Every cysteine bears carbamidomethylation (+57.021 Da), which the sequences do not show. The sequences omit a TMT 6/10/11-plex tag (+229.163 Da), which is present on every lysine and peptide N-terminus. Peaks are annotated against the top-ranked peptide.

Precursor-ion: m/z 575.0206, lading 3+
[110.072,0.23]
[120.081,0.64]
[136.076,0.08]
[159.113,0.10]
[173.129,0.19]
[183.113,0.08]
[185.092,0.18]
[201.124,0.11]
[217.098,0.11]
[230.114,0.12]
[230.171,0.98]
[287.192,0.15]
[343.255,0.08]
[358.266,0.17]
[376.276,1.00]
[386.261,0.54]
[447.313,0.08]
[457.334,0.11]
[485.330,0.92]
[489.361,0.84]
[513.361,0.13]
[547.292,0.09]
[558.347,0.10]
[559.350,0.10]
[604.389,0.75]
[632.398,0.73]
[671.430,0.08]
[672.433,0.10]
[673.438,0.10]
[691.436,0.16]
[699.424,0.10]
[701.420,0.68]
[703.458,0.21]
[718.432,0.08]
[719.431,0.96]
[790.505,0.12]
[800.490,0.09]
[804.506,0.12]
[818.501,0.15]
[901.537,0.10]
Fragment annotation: 120.08 [immonium F], 173.13 [VT-28 internal], 183.11 [VT-18 internal], 201.12 [VT internal], 230.17 [cleaved tag], 287.19 [b1], 358.27 [a2], 376.28 [y1], 386.26 [b2], 457.33 [a3], 485.33 [b3], 489.36 [y2], 604.39 [y3], 632.40 [b4], 691.44 [a5], 701.42 [b5-18], 703.46 [y4], 719.43 [b5], 790.51 [a6], 800.49 [b6-18], 804.51 [y5], 818.50 [b6], 901.54 [b7-18]
Possible identities:
1. GVVFSVTTVDLK (0.99)
Calculated monoisotopic mass: 1722.0333 Da; Intensity explained: 84%

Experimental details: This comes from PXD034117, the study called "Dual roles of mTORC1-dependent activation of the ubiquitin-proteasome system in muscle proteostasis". Organism(s): Mus musculus. Protease used: trypsin. Data acquired on Q Exactive HF.